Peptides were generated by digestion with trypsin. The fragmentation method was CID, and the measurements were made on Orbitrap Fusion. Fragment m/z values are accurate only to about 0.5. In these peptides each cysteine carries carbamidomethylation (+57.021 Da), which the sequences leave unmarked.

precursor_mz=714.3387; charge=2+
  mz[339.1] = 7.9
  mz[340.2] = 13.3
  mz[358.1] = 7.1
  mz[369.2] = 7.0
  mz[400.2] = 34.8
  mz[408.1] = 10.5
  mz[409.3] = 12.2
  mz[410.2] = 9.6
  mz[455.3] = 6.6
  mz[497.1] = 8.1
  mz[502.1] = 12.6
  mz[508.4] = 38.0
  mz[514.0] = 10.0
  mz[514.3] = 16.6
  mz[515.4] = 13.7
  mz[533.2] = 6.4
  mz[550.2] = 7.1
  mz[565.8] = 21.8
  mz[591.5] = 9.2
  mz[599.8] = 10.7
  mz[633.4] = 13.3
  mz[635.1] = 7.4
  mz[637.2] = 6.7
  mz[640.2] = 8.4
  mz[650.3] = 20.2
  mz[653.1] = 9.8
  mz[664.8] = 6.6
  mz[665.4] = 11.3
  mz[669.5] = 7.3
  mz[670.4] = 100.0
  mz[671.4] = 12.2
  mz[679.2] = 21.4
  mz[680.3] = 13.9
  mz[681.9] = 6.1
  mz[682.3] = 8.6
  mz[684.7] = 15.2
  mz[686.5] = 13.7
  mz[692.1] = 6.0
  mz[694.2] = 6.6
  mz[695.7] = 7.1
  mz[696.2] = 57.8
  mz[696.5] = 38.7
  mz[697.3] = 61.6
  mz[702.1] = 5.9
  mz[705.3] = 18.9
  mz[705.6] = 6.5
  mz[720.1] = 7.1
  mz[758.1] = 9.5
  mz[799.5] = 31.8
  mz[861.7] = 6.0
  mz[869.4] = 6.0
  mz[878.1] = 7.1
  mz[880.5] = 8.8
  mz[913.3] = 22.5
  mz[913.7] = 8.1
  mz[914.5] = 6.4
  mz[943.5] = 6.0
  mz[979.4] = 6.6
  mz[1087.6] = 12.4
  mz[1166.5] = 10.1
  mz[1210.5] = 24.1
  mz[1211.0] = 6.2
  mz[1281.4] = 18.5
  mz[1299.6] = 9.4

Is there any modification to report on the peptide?
Yes, the peptide carries cyclisation to pyroglutamate on the N-terminus.

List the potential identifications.
1) (-17.03)-QADDTDQRPSLAK: 99%

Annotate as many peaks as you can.
400.2  y7^2
497.1  b5-NH3
508.4  y9^2
514.3  b5
565.8  y10^2
705.3  prec-H2O^2
799.5  y7
913.3  b8
1210.5  b11
1281.4  b12
1299.6  y12-NH3

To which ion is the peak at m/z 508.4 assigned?
At m/z 508.4: y9^2, corresponding to the last 9 residues (TDQRPSLAK), charge 2+.

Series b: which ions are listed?
b5, b8, b11 and b12.

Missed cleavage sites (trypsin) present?
Zero.